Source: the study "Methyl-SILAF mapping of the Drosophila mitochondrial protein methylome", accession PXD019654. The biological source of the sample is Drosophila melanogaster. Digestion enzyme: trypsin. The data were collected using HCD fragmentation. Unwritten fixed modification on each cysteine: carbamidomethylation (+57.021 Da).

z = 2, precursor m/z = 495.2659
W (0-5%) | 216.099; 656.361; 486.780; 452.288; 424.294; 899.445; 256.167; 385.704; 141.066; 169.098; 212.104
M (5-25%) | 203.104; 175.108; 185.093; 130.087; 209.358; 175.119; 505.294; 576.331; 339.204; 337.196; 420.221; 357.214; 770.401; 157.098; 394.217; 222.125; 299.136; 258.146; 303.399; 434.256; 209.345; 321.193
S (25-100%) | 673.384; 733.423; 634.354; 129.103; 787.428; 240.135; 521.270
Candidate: TTNPAAMKR
How sure: almost certain, 99%
Lower-ranked matches: nothing close
Monoisotopic mass: 988.5124 Da; Error: +4.9 ppm
Labelled peaks:
ion	m/z
y_1	175.12
y_3	434.26
y_4	505.29
y_5	576.33
y_6	673.38
y_6++	337.20
y_7	787.43
y_7++	394.22
b_2	203.10
y_6-NH3	656.36
y_7-NH3	770.40
y_7-NH3++	385.70
b_2-H2O	185.09
b_3-H2O	299.14
a_2	175.11
PA internal	169.10
NP internal	212.10
TN internal	216.10
PAA internal	240.14